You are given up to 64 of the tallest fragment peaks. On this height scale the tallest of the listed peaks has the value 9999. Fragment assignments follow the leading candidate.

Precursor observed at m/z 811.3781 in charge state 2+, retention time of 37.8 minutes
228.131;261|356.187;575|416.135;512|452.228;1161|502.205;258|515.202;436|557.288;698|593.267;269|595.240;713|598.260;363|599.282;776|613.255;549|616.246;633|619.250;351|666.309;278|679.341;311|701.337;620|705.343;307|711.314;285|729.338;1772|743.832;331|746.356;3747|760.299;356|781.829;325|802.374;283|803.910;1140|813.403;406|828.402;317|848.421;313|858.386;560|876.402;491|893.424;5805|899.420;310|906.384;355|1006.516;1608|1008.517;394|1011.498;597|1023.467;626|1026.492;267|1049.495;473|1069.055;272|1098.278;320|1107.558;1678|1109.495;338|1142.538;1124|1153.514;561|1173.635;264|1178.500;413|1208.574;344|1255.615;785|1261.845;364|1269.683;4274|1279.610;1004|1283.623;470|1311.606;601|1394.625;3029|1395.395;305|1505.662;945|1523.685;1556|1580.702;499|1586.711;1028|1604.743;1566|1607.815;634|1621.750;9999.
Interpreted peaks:
452.228  y3+
599.282  y4+
746.356  y5+
893.424  y6+
1006.516  y7+
1107.558  y8+
1279.610  y10+
1394.625  y11+
228.131  b2+
515.202  b5+
616.246  b6+
729.338  b7+
876.402  b8+
1023.467  b9+
1505.662  y12-NH3+
711.314  b7-H2O+
858.386  b8-H2O+
1153.514  b10-NH3+
701.337  a7+
802.374  prec-H2O++
1621.750  prec+
416.135  internal-QDGD
ID: VQDGDTLFFFNYR (0.99)
Modifications: none; Calculated monoisotopic mass: 1620.7573 Da; Error: -9.6 ppm; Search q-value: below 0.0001; Observed mass: 1620.742 Da

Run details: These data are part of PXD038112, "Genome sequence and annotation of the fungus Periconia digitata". Source organism: Periconia digitata. Experimental condition: strain: Y3 (CNCM I-4278); material: mycelium. Peptides were produced with trypsin as the protease. Instrument of acquisition: timsTOF Pro.